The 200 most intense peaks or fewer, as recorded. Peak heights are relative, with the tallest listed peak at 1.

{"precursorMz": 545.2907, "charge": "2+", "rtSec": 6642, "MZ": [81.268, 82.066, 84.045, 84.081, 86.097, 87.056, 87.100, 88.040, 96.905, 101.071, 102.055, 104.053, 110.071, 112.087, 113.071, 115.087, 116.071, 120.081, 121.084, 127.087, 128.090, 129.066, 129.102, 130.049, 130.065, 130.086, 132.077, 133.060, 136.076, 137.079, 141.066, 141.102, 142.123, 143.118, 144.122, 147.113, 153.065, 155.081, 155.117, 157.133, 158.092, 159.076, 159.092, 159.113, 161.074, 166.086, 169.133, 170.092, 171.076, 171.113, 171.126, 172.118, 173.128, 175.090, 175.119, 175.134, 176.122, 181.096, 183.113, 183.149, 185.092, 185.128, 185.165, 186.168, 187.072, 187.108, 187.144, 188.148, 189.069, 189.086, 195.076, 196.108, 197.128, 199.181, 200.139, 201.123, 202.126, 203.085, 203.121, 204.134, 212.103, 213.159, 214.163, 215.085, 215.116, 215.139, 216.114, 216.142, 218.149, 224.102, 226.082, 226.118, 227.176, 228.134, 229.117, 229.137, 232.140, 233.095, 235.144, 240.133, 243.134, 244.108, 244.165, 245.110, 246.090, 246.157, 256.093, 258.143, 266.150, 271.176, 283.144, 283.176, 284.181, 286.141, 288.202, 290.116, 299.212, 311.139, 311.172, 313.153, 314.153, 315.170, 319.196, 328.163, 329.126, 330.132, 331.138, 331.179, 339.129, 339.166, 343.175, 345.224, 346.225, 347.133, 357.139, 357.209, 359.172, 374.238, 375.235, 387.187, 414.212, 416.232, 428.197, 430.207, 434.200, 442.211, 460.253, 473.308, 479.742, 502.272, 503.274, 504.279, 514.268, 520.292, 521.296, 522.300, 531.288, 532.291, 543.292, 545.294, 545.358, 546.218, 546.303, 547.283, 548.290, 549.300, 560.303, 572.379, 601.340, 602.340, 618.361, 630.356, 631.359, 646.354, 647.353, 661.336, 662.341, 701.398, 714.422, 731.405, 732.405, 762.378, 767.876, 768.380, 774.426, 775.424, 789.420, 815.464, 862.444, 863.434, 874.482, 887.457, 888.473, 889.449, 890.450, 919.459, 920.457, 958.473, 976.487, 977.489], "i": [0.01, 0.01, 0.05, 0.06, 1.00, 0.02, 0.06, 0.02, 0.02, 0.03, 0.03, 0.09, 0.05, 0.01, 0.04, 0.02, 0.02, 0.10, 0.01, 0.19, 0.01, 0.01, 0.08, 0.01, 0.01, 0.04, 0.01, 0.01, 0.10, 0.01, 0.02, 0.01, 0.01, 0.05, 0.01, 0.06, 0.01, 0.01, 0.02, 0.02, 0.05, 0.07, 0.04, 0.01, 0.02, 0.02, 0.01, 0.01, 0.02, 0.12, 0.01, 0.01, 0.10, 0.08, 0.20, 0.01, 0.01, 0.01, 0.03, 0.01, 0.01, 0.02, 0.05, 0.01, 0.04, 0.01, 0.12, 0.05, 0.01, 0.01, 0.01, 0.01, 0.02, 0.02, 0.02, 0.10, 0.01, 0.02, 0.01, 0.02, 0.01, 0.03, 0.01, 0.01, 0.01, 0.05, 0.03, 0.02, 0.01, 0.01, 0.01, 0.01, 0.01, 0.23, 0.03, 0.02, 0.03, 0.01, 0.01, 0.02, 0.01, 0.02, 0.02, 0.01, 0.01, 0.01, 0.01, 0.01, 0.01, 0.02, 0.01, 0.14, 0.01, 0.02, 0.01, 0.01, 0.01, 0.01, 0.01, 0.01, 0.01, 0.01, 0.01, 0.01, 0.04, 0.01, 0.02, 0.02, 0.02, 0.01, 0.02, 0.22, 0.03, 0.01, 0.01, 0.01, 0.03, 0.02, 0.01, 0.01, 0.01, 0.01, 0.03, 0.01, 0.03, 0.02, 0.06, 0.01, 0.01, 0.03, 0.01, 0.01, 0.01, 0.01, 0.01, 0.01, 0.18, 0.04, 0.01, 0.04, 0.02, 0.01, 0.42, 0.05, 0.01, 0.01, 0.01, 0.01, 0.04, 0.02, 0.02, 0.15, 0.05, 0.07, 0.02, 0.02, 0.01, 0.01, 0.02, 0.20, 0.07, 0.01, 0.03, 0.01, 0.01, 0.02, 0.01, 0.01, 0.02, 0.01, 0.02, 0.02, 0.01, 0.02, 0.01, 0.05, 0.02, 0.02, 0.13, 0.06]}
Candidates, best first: {"IGGMTVADLGR": "99%"}
PTMs: none | Precursor mass error: +1.9 ppm | Bond coverage: 10 of 10 | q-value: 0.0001 | Precursor neutral mass: 1088.567 Da
Matched peaks: y1 +R at 175.119, y2 +G at 232.140, y3 +L at 345.224, y4 +D at 460.253, y5 +A at 531.288, y5++ at 266.150, y6 +V at 630.356, y7 +T at 731.405, y8 +M at 862.444, y9 +G at 919.459, y10 +G at 976.487, b2 +IG at 171.113, b3 +G at 228.134, b4 +M at 359.172, y1-NH3 at 158.092, y2-NH3 at 215.116, y10-H2O at 958.473, y10-H2O++ at 479.742, b5-H2O at 442.211, a2 at 143.118, a3 at 200.139, a4 at 331.179, internal AD-CO at 159.076, internal GM-CO at 161.074, internal TV-CO at 173.128, internal TV-H2O at 183.113, internal AD at 187.072, internal GM at 189.069, internal TV at 201.123, internal MT-H2O at 215.085, internal DL at 229.117, internal MT at 233.095, internal GGM at 246.090, internal VAD at 286.141, internal GMT at 290.116, internal TVAD at 387.187, imm(L/I) at 86.097, imm(D) at 88.040, imm(M) at 104.053, imm(R-NH3) at 112.087, imm(L/I) iso1 at 87.100, a2 iso1 at 144.122, b2 iso1 at 172.118, y1 iso1 at 176.122, internal TV iso1 at 202.126, b3 iso1 at 229.137, y3 iso1 at 346.225, y5 iso1 at 532.291, y6 iso1 at 631.359, y7 iso1 at 732.405, y9 iso1 at 920.457, y10 iso1 at 977.489

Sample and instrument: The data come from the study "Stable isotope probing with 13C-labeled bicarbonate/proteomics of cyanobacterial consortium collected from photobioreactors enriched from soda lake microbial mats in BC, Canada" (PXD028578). Recorded for this sample: organism: cyanobacterial consortium (Candidatus Phormidium alkaliphilum with heterotrophic bacteria); material: cell pellet; treatment: 13C-bicarbonate (2% 13C); setting: stirred photobioreactor, 16:8 h light:dark. The peptides result from digestion with trypsin. The fragmentation method was HCD, and the measurements were made on Q Exactive.